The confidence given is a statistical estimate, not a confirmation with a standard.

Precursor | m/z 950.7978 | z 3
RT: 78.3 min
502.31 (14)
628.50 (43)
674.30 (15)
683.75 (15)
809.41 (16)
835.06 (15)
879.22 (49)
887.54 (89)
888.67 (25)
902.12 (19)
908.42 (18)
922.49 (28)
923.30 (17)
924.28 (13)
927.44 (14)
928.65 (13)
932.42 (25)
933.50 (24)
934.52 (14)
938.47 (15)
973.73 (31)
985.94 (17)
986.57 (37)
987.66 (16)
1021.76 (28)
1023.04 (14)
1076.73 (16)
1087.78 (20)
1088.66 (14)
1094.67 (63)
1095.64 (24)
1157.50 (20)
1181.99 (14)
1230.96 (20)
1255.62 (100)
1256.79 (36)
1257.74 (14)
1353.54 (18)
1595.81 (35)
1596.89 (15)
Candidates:
#1 TQLYDGMLGDPFEQPATVGYIYMLK | strong, 90%
Modifications: none
Molecular formula: C131H196N28O39S2
Calculated monoisotopic mass: 2849.3656 Da
Share of listed intensity explained: 65%
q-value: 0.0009
Observed mass: 2849.372 Da
Order not fixed by the main ion series: T1-M7, G9-D10, P11-Q14, P15-T17, G19-Y22, M23-K25
Ions assigned:
502.31 (14) "?"
628.50 (43) "y11^2"
674.30 (15) "?"
683.75 (15) "?"
809.41 (16) "b7"
835.06 (15) "?"
879.22 (49) "y15^2"
887.54 (89) "y7"
888.67 (25) "y7 13C"
902.12 (19) "?"
908.42 (18) "?"
922.49 (28) "b8"
923.30 (17) "b8 13C"
924.28 (13) "?"
927.44 (14) "?"
928.65 (13) "?"
932.42 (25) "?"
933.50 (24) "?"
934.52 (14) "?"
938.47 (15) "?"
973.73 (31) "b18-18^2"
985.94 (17) "?"
986.57 (37) "y8"
987.66 (16) "y8 13C"
1021.76 (28) "y18^2"
1023.04 (14) "?"
1076.73 (16) "?"
1087.78 (20) "?"
1088.66 (14) "?"
1094.67 (63) "b10"
1095.64 (24) "b10 13C"
1157.50 (20) "?"
1181.99 (14) "?"
1230.96 (20) "b22^2"
1255.62 (100) "y11"
1256.79 (36) "y11 13C"
1257.74 (14) "?"
1353.54 (18) "?"
1595.81 (35) "b14"
1596.89 (15) "b14 13C"

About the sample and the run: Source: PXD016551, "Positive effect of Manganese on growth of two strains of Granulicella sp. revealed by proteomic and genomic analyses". Biological source: Granulicella sp. Sample details: strain: WH15; genome: CP042596; material: cells (cytosolic protein extract); time: day 4 of growth; medium: PSYL5 medium. The peptides come from proteins digested with trypsin. Fragmentation: CID; instrument: LTQ Orbitrap Velos. MS2 resolution: low (0.5 m/z tolerance).